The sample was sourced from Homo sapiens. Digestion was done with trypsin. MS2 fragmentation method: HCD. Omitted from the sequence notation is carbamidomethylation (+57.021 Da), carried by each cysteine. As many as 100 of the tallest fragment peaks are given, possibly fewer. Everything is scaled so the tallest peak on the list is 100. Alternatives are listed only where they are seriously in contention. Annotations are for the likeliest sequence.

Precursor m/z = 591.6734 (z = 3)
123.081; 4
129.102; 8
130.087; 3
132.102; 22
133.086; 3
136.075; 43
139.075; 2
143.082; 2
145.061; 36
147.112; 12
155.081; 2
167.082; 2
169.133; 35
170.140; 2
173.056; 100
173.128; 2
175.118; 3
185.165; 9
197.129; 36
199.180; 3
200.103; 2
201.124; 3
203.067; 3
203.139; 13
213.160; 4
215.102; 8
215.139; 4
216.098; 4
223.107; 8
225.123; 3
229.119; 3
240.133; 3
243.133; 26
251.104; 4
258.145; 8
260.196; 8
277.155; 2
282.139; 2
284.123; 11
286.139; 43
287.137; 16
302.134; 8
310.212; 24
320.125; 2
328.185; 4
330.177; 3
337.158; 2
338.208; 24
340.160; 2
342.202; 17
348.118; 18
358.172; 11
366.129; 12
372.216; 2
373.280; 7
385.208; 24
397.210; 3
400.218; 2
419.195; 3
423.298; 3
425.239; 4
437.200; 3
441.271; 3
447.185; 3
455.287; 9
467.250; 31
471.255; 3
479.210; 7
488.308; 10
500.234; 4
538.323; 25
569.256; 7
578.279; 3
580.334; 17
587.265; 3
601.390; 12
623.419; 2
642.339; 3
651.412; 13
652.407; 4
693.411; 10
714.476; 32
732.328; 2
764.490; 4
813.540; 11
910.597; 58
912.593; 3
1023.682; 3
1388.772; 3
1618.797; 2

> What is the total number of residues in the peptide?
Peptide length = 15 residues.

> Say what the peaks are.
{"147.112": "y1+", "260.196": "y2+", "373.280": "y3+", "488.308": "y4+", "601.390": "y5+", "714.476": "y6+", "813.540": "y7+", "910.597": "y8+", "1023.682": "y9+", "173.056": "b1+", "286.139": "b2+", "385.208": "b3+", "500.234": "b4+", "587.265": "b5+", "129.102": "y1-H2O+", "130.087": "y1-NH3+", "569.256": "b5-H2O+", "145.061": "a1+", "258.145": "a2+", "169.133": "internal PV-CO", "185.165": "internal IV-CO", "197.129": "internal PV", "201.124": "internal LD-CO", "203.067": "internal DS", "213.160": "internal IV", "215.102": "internal VD", "223.107": "internal SY-CO", "229.119": "internal LD", "251.104": "internal SY", "277.155": "internal YL", "284.123": "internal VDS-H2O", "302.134": "internal VDS", "310.212": "internal LPV", "328.185": "internal IVD", "342.202": "internal ILD", "348.118": "internal DSY-H2O", "366.129": "internal DSY", "423.298": "internal LPVI", "441.271": "internal VILD", "455.287": "internal ILDI", "479.210": "internal DSYL", "538.323": "internal PVILD", "136.075": "immonium Y"}

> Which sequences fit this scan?
- (+43.01)-EIVDSYLPVILDIIK (99%)

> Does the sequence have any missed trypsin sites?
The peptide contains none.

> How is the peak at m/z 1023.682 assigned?
Ion: y9+. m/z: 1023.682. Corresponds to the last 9 residues (LPVILDIIK), charge 1+.

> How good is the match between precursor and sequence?
By calculation the m/z is 591.6730, which means an error of +0.7 ppm.